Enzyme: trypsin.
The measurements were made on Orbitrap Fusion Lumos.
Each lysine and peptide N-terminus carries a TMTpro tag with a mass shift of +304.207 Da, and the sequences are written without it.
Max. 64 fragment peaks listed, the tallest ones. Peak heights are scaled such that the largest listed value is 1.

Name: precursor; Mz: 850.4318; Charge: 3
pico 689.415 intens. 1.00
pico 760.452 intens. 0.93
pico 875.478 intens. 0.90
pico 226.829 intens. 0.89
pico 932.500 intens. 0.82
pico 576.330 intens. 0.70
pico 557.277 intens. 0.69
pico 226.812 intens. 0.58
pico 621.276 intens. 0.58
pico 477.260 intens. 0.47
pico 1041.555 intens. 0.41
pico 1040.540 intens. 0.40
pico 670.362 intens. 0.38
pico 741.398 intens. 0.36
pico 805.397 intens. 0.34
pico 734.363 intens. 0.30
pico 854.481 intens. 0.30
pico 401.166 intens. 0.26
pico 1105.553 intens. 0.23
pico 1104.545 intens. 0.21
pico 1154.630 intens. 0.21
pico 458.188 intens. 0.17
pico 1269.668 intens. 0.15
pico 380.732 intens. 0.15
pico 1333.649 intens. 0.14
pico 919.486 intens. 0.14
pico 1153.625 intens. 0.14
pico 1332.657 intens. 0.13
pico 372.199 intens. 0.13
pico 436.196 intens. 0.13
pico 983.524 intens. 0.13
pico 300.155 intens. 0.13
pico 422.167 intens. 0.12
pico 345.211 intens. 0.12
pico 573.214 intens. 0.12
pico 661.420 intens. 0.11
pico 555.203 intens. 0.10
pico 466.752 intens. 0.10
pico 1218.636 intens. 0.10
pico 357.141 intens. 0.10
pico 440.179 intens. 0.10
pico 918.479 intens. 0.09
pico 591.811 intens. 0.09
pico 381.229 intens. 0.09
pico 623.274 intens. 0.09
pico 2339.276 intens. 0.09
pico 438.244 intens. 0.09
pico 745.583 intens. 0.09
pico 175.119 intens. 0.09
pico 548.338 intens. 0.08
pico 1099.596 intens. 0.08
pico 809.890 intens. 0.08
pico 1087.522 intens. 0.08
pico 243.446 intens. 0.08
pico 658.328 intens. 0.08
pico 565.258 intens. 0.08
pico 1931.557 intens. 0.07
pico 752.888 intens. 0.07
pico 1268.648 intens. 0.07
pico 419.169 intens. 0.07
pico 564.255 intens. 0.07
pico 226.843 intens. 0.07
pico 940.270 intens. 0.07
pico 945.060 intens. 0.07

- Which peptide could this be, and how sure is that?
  {"GDVLADGPSTDLGELALGQNM[Oxidation]R": "99%"}

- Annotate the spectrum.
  {"y1": 175.12, "y3": 436.20, "y4": 564.26, "y5": 621.28, "y6": 734.36, "y7": 805.40, "y8": 918.48, "y10": 1104.55, "b2": 477.26, "b3": 576.33, "b4": 689.42, "b5": 760.45, "b6": 875.48, "b7": 932.50, "b11": 1332.66, "y3-CH4SO": 372.20, "y3-NH3": 419.17, "y5-CH4SO": 557.28, "y6-CH4SO": 670.36, "y7-CH4SO": 741.40, "y8-CH4SO": 854.48, "y9-CH4SO": 983.52, "y10-CH4SO": 1040.54, "y10-NH3": 1087.52, "y11-CH4SO": 1153.63, "a3": 548.34, "a4": 661.42, "internal LAD": 300.16, "internal DGPS": 357.14, "internal PSTD": 401.17, "y10 iso1": 1105.55}